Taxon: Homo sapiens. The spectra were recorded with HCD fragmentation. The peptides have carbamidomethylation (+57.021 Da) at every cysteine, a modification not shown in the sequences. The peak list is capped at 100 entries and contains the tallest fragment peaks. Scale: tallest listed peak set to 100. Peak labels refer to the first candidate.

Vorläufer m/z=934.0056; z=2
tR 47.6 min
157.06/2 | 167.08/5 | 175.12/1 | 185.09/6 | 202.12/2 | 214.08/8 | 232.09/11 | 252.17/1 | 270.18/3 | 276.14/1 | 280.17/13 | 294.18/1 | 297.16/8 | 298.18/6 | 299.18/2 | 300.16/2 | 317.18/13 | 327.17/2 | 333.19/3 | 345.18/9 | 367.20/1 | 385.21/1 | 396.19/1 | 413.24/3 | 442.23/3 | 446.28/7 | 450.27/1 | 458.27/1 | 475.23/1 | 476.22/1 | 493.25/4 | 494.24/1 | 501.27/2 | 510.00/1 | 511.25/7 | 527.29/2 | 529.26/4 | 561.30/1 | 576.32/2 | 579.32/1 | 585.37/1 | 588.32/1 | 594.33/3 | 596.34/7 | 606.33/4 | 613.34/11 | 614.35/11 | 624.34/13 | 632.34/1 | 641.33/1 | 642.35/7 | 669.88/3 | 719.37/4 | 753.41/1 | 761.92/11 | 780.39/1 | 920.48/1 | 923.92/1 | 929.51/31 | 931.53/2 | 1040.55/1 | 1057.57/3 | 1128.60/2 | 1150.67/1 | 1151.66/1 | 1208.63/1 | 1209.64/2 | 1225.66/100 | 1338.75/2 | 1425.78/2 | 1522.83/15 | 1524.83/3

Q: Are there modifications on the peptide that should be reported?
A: No, none.

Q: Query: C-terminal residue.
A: Arginine, symbol R.

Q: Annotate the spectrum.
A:
175.12 y(1) +R
333.19 y(3) +AS
446.28 y(4) +I
561.30 y(5) +D
632.34 y(6) +A
719.37 y(7) +S
929.51 y(9) +PI
1057.57 y(10) +Q
1128.60 y(11) +A
1225.66 y(12) +P
613.34 y(12)^2
1338.75 y(13) +I
669.88 y(13)^2
1425.78 y(14) +S
1522.83 y(15) +P
761.92 y(15)^2
232.09 b(3) +SSG
345.18 b(4) +L
442.23 b(5) +P
529.26 b(6) +S
642.35 b(7) +I
1040.55 y(10)-NH3
1208.63 y(12)-NH3
753.41 y(15)-NH3^2
157.06 b(2)-H2O
214.08 b(3)-H2O
327.17 b(4)-H2O
511.25 b(6)-H2O
624.34 b(7)-H2O
920.48 b(10)-H2O
317.18 a(4)
501.27 a(6)
614.35 a(7)
167.08 PS-H2O internal
185.09 PS internal
280.17 LPS-H2O internal
297.16 PAQ internal
298.18 LPS internal
300.16 ADI internal
594.33 PSIPAQ internal
1209.64 y(12)-NH3 M+1

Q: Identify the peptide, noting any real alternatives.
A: SSGLPSIPAQPISADIASR
Match probability: 99%

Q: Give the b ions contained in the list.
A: b3, b4, b5, b6 and b7.

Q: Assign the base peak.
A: m/z 1225.66 is labelled y(12), which refers to the last 12 residues (PAQPISADIASR), charge 1+.

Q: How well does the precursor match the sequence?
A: Theory gives m/z 933.9996; the error is then +6.4 ppm.